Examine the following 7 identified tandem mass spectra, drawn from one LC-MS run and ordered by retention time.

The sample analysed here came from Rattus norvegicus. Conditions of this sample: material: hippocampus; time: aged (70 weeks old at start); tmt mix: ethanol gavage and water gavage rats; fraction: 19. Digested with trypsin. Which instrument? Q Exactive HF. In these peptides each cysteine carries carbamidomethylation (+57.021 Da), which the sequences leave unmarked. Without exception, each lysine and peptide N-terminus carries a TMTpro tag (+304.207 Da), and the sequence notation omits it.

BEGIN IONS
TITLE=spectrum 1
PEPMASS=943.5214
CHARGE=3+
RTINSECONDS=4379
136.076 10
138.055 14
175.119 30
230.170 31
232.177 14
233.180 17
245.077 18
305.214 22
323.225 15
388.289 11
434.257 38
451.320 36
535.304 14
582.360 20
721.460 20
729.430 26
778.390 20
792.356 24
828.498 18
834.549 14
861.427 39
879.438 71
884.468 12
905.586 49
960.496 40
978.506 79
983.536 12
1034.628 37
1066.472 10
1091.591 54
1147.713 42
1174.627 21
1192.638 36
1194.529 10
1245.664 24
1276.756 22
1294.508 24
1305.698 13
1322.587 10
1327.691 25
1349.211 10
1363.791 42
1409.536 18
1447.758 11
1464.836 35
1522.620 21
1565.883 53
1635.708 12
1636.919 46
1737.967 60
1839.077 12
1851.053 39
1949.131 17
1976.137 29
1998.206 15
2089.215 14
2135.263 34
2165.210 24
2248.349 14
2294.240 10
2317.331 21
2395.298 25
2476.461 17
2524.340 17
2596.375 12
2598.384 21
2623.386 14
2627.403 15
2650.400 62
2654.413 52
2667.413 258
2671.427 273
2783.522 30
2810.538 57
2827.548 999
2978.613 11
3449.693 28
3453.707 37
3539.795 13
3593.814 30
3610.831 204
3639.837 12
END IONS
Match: ETEGGTVLTATTSELEAINKR
Estimated confidence: firm, 99%
Other possibilities: n/a
Error: -0.0 ppm
Observed mass: 2827.542 Da
Matched peaks: 175.119: y1, 721.460: y3, 834.549: y4, 905.586: y5, 1034.628: y6, 1147.713: y7, 1276.756: y8, 1363.791: y9, 1464.836: y10, 1565.883: y11, 1636.919: y12, 1737.967: y13, 1851.053: y14, 2165.210: y18, 2294.240: y19, 2395.298: y20, 434.257: b1, 535.304: b2, 778.390: b5, 879.438: b6, 978.506: b7, 1091.591: b8, 1192.638: b9, 861.427: b6-H2O, 960.496: b7-H2O, 1174.627: b9-H2O, 1245.664: b10-H2O, 1447.758: b12-H2O, 305.214: tag ion

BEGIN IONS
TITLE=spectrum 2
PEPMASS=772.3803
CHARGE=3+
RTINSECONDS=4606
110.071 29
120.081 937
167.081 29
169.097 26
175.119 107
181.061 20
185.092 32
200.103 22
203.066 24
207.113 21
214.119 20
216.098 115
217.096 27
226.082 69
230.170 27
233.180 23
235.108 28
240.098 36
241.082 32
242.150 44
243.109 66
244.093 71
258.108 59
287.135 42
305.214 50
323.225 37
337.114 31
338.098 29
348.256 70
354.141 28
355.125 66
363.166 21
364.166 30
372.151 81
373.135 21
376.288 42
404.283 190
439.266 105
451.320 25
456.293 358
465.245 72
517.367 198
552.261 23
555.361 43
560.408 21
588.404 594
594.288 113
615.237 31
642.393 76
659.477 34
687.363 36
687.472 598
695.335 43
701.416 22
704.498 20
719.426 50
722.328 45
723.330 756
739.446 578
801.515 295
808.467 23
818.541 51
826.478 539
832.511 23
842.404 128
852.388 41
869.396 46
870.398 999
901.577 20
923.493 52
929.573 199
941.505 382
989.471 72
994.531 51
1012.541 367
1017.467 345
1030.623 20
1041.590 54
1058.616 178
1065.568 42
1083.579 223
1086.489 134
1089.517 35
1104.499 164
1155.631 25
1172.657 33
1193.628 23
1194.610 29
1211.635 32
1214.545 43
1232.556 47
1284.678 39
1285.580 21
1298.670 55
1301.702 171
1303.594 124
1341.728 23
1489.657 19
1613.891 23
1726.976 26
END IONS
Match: CEEFFSQAADSPSVPALR
Estimated confidence: firm, 99%
Other possibilities: n/a
Error: -1.5 ppm
Protein match: Dystonin (Dst, A0A8I5ZQD4)
Observed mass: 2314.119 Da
Matched peaks: 175.119: y1, 456.293: y4, 555.361: y5, 642.393: y6, 739.446: y7, 826.478: y8, 941.505: y9, 1012.541: y10, 1083.579: y11, 1211.635: y12, 1298.670: y13, 465.245: b1, 594.288: b2, 723.330: b3, 870.398: b4, 1017.467: b5, 1104.499: b6, 1232.556: b7, 1303.594: b8, 1489.657: b10, 439.266: y4-NH3, 808.467: y8-H2O, 923.493: y9-H2O, 994.531: y10-H2O, 1065.568: y11-H2O, 1193.628: y12-H2O, 1194.610: y12-NH3, 852.388: b4-H2O, 1086.489: b6-H2O, 1214.545: b7-H2O, 1285.580: b8-H2O, 695.335: a3, 842.404: a4, 989.471: a5, 167.081: SP-H2O internal, 169.097: PA internal, 185.092: SP internal, 200.103: QA internal, 203.066: DS internal, 207.113: FS-CO internal, 216.098: SQ internal, 217.096: FS-H2O internal, 235.108: FS internal, 258.108: AAD internal, 287.135: SQA internal, 363.166: FSQ internal, 120.081: imm(F), 305.214: tag ion

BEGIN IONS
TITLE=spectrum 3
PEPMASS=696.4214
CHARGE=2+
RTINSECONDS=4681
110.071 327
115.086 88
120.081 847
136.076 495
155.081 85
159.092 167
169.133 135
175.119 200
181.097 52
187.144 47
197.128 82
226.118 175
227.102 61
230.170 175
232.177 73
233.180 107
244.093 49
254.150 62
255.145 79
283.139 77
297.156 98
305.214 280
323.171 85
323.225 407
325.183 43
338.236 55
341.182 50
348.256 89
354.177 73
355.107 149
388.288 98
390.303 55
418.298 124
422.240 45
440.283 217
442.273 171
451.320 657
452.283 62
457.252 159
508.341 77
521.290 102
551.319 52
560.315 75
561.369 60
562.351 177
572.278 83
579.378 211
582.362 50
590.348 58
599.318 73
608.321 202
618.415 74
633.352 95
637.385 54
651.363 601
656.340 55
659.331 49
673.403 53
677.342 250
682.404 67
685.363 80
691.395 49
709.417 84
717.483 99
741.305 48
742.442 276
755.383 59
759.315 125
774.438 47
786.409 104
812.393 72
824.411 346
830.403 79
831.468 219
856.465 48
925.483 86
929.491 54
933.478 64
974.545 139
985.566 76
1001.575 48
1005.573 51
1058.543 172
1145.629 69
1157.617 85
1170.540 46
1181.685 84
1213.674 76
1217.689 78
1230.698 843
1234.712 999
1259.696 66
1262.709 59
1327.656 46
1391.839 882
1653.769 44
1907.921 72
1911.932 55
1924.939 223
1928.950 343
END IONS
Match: ISLVCQIVR
Estimated confidence: good, 90%
Other possibilities: n/a
Error: -0.6 ppm
Observed mass: 1390.828 Da
Matched peaks: 175.119: y1, 974.545: y8, 418.298: b1, 618.415: b3, 717.483: b4, 1005.573: b6, 390.303: a1, 1391.839: prec, 305.214: tag ion

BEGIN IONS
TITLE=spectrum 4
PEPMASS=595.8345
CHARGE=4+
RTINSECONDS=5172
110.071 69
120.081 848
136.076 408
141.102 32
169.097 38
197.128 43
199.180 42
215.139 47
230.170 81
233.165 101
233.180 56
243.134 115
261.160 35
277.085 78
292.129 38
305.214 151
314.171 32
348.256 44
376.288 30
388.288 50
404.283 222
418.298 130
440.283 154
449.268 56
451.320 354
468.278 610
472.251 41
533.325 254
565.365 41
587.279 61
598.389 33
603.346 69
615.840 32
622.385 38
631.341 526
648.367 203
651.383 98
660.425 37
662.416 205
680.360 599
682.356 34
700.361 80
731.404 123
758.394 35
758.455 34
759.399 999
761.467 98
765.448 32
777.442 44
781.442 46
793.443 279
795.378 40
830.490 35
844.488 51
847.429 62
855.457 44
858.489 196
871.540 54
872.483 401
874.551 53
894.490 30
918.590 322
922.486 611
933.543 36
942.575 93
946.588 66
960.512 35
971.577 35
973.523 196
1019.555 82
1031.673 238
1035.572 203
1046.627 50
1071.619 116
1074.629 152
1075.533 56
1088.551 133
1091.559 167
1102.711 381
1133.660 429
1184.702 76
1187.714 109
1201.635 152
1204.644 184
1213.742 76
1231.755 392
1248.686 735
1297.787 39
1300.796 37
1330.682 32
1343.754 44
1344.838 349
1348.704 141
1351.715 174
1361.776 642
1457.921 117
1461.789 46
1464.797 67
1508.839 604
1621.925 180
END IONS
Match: YYQLFLDSLRDPNK
Estimated confidence: firm, 99%
Other possibilities: n/a
Error: +0.2 ppm
Protein match: KIF-binding protein (Kifbp, Q4G074)
Observed mass: 2379.309 Da
Matched peaks: 451.320: y1, 565.365: y2, 662.416: y3, 777.442: y4, 933.543: y5, 1046.627: y6, 1133.660: y7, 1248.686: y8, 1361.776: y9, 1508.839: y10, 1621.925: y11, 468.278: b1, 631.341: b2, 759.399: b3, 872.483: b4, 1019.555: b5, 615.840: y8-H2O++, 1343.754: y9-H2O, 855.457: b4-NH3, 793.443: b10-H2O++, 440.283: a1, 603.346: a2, 731.404: a3, 844.488: a4, 233.165: LF-CO internal, 261.160: LF internal, 292.129: YQ internal, 472.251: DSLR internal, 120.081: imm(F), 136.076: imm(Y), 305.214: tag ion

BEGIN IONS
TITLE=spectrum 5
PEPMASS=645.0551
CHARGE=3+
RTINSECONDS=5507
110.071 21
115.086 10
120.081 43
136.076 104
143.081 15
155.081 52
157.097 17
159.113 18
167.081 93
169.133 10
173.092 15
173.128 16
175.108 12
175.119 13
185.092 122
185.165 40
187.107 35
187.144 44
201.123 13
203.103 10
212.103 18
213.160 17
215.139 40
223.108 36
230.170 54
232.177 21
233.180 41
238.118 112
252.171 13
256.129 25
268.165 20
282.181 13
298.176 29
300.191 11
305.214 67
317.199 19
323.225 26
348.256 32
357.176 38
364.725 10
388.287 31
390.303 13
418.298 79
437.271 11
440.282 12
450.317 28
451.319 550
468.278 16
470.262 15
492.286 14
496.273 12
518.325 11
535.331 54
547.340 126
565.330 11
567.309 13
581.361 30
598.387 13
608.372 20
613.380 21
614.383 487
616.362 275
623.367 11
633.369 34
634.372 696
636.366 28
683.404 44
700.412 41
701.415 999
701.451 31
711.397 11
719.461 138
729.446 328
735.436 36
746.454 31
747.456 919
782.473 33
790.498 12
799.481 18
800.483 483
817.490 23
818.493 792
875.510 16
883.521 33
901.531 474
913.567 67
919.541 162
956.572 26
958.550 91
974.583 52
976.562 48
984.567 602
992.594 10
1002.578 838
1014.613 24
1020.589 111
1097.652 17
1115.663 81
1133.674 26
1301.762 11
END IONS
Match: LESIATTLVSYK
Estimated confidence: firm, 99%
Other possibilities: n/a
Error: +0.3 ppm
Protein match: Ankyrin repeat and FYVE domain containing 1 (Ankfy1, A0A8I5Y6Q8)
Observed mass: 1932.143 Da
Matched peaks: 451.319: y1, 614.383: y2, 701.415: y3, 800.483: y4, 913.567: y5, 1014.613: y6, 1115.663: y7, 418.298: b1, 547.340: b2, 634.372: b3, 747.456: b4, 818.493: b5, 919.541: b6, 1020.589: b7, 1133.674: b8, 683.404: y3-H2O, 782.473: y4-H2O, 1097.652: y7-H2O, 616.362: b3-H2O, 729.446: b4-H2O, 901.531: b6-H2O, 1002.578: b7-H2O, 1301.762: b10-H2O, 390.303: a1, 719.461: a4, 790.498: a5, 992.594: a7, 155.081: AT-H2O internal, 159.113: VS-CO internal, 173.092: AT internal, 173.128: SI-CO internal, 175.108: TT-CO internal, 185.092: TT-H2O internal, 185.165: LV-CO internal, 187.107: VS internal, 187.144: TL-CO internal, 201.123: SI internal, 203.103: TT internal, 213.160: LV internal, 215.139: TL internal, 282.181: LVS-H2O internal, 300.191: LVS internal, 136.076: imm(Y), 305.214: tag ion

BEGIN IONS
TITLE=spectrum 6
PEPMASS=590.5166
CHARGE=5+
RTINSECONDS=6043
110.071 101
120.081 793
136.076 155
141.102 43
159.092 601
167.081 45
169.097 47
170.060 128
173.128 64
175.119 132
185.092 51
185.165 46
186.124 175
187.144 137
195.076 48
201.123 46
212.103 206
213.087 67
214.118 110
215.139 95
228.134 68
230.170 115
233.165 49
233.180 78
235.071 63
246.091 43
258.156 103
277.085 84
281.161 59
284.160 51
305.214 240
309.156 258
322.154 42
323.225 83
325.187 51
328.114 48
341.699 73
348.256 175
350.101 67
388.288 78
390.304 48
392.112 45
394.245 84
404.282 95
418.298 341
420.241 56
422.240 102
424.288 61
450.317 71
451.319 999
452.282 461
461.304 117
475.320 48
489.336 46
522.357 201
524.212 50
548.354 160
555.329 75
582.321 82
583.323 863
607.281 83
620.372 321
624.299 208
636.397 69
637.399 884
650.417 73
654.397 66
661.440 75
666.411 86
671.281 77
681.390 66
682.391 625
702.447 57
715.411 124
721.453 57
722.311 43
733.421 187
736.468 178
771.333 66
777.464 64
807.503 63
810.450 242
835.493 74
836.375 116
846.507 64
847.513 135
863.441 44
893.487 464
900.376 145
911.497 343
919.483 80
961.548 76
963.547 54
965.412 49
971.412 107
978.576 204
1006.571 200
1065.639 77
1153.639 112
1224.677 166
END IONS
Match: FMVQTIFAPPNISDM(+15.99)EAVWK
Estimated confidence: good, 90%
Other possibilities: n/a
Error: -0.2 ppm
Protein match: Vesicle-associated membrane protein-associated protein A (Vapa, Q9Z270)
Observed mass: 2947.547 Da
Matched peaks: 451.319: y1, 637.399: y2, 736.468: y3, 807.503: y4, 452.282: b1, 583.323: b2, 682.391: b3, 810.450: b4, 911.497: b5, 620.372: y2-NH3, 893.487: b5-H2O, 1006.571: b6-H2O, 1153.639: b7-H2O, 1224.677: b8-H2O, 424.288: a1, 555.329: a2, 654.397: a3, 141.102: AP-CO internal, 169.097: AP internal, 173.128: IS-CO internal, 187.144: TI-CO internal, 201.123: IS internal, 212.103: PN internal, 215.139: TI internal, 228.134: VQ internal, 277.085: M(+15.99)E internal, 309.156: PPN internal, 325.187: PNI internal, 350.101: SDM(+15.99) internal, 392.112: DM(+15.99)E internal, 422.240: PPNI internal, 624.299: PPNISD internal, 120.081: imm(F), 159.092: imm(W), 305.214: tag ion

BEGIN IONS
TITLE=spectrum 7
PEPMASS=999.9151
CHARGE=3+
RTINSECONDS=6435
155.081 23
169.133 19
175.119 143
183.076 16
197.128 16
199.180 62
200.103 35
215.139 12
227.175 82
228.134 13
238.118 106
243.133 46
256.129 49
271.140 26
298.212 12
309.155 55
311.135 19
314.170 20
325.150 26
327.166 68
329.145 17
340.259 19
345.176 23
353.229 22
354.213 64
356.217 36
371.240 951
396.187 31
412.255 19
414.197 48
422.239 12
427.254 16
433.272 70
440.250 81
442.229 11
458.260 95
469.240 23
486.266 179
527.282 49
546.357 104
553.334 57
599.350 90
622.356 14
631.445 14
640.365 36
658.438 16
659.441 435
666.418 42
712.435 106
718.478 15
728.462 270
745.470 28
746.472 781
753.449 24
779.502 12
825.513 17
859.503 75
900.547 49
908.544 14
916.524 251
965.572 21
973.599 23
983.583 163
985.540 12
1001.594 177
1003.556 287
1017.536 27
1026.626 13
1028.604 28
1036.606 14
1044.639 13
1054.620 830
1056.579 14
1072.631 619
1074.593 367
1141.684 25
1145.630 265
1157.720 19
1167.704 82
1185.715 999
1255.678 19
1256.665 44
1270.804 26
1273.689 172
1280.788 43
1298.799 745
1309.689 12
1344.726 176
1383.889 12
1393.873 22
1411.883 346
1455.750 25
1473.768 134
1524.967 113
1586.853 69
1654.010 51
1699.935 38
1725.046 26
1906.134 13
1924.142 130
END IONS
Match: QLLSPGTALILLEAQAASGFLLDPVR
Estimated confidence: firm, 99%
Other possibilities: n/a
Error: -0.0 ppm
Observed mass: 2996.723 Da
Matched peaks: 175.119: y1, 371.240: y3, 486.266: y4, 599.350: y5, 712.435: y6, 859.503: y7, 916.524: y8, 1003.556: y9, 1074.593: y10, 1145.630: y11, 1273.689: y12, 1344.726: y13, 1473.768: y14, 1586.853: y15, 1699.935: y16, 433.272: b1, 546.357: b2, 659.441: b3, 746.472: b4, 900.547: b6, 1001.594: b7, 1072.631: b8, 1185.715: b9, 1298.799: b10, 1411.883: b11, 1524.967: b12, 1654.010: b13, 1725.046: b14, 1924.142: b16, 353.229: y3-H2O, 354.213: y3-NH3, 469.240: y4-NH3, 985.540: y9-H2O, 1056.579: y10-H2O, 1255.678: y12-H2O, 1256.665: y12-NH3, 1455.750: y14-H2O, 728.462: b4-H2O, 825.513: b5-H2O, 983.583: b7-H2O, 1054.620: b8-H2O, 1167.704: b9-H2O, 1280.788: b10-H2O, 1393.873: b11-H2O, 1906.134: b16-H2O, 631.445: a3, 718.478: a4, 973.599: a7, 1044.639: a8, 1157.720: a9, 1270.804: a10, 1383.889: a11, 155.081: PG internal, 169.133: PV-CO internal, 197.128: PV internal, 199.180: LL-CO internal, 200.103: AQ internal, 215.139: LE-CO internal, 227.175: LL internal, 238.118: PGT-H2O internal, 243.133: LE internal, 256.129: PGT internal, 271.140: AQA internal, 298.212: ALI internal, 311.135: EAQ-H2O internal, 314.170: LEA internal, 327.166: PGTA internal, 329.145: EAQ internal, 340.259: LIL internal, 356.217: LLE internal, 427.254: LLEA internal, 440.250: PGTAL internal, 442.229: LEAQ internal, 553.334: PGTALI internal